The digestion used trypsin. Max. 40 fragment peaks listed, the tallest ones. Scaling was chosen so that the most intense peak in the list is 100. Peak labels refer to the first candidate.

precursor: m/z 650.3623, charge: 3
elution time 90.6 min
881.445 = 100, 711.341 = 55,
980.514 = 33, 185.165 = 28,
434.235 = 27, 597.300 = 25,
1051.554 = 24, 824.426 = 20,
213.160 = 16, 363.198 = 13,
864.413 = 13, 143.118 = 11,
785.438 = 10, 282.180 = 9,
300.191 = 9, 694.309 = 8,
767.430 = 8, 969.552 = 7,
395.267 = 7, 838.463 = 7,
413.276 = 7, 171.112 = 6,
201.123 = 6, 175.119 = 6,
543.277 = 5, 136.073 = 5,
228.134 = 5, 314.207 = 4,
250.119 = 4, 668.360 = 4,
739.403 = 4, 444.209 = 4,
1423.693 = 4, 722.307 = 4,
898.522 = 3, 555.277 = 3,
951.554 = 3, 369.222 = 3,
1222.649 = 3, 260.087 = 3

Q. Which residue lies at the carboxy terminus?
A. Arginine [R].

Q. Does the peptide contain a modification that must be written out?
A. No, none.

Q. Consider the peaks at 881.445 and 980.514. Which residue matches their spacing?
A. The step is 99.069; valine (V) has residue mass 99.068 and matches it.

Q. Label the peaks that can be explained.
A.
175.12,y1 +R
363.20,y3 +TS
434.24,y4 +A
597.30,y5 +Y
711.34,y6 +N
824.43,y7 +L
881.45,y8 +G
980.51,y9 +V
1051.55,y10 +A
213.16,b2 +VL
300.19,b3 +S
413.28,b4 +L
785.44,b8
898.52,b9 +L
969.55,b10 +A
694.31,y6-NH3
864.41,y8-NH3
282.18,b3-H2O
395.27,b4-H2O
767.43,b8-H2O
951.55,b10-H2O
185.17,a2
143.12,GL-CO internal
171.11,GL internal
201.12,LS internal
228.13,LN internal
260.09,SDG internal
314.21,LSL internal

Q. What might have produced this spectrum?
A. VLSLISDGLAVGLNYATSR (very high)

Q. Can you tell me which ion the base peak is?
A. The m/z 881.445 peak is y8, meaning the last 8 residues (GLNYATSR), charge 1+.